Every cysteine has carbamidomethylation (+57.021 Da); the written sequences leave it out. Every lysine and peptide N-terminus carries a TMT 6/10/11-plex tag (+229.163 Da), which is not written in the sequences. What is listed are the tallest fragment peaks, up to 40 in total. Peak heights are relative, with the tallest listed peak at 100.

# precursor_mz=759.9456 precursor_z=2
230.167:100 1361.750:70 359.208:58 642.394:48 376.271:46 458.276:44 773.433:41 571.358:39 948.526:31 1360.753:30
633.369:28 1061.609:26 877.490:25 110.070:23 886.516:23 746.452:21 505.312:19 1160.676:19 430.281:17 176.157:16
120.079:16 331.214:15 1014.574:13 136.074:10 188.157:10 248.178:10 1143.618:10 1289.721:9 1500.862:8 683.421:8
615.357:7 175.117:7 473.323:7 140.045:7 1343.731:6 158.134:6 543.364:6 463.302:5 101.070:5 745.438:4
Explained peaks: 376.271 = y_1, 505.312 = y_2, 633.369 = y_3, 746.452 = y_4, 877.490 = y_5, 948.526 = y_6, 1061.609 = y_7, 1160.676 = y_8, 359.208 = b_1, 458.276 = b_2, 571.358 = b_3, 642.394 = b_4, 773.433 = b_5, 886.516 = b_6, 1014.574 = b_7, 1143.618 = b_8, 615.357 = y_3-H2O, 331.214 = a_1, 430.281 = a_2, 543.364 = a_3, 745.438 = a_5, 101.070 = immonium Q, 230.167 = tag ion
Possible identities:
  EVLAMIQEK 99%
PTMs: only the fixed ones; Chemical formula: C62[13C]8H121N13[15N]2O19S; Mass error: -8.3 ppm; Bonds covered: 8 of 8; Protein: Spectrin beta chain (NEMVEDRAFT_v1g165235, A7S1C0); Protein's organism: Nematostella vectensis; Observed mass: 1517.877 Da; Residues the ladder does not order: none

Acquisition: Species: Nematostella vectensis. Recorded for this sample: material: decellularized mesoglea (extracellular matrix). enzyme=trypsin. MS/MS acquired on Q Exactive.